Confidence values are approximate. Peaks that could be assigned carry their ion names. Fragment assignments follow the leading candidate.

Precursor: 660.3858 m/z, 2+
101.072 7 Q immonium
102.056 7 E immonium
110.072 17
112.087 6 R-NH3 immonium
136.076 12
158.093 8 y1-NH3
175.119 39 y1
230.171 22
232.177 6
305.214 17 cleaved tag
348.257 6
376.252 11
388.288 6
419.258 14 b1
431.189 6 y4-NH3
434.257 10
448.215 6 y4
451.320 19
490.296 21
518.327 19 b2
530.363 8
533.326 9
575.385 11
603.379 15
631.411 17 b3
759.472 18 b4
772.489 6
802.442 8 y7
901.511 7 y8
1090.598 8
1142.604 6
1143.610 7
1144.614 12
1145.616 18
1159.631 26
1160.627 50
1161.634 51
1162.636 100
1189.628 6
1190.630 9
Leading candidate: [+304.2071]-NVLQISGER, 0.99
Elemental formula: C50[13C]7H99N15[15N]2O18
Error: +3.1 ppm
Explained intensity: 28%
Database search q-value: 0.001
Order not fixed by the main ion series: S6-E8

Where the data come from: This one is from Arabidopsis thaliana. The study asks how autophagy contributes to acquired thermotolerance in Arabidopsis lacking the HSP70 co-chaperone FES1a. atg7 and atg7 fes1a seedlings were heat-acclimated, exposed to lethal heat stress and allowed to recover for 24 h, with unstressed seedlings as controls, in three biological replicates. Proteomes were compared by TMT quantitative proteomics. Experimental condition: material: seedlings; medium: MS solid medium. Peptides were produced with trypsin as the protease. The peptide ions were fragmented by HCD; the mass spectrometer was Q Exactive HF.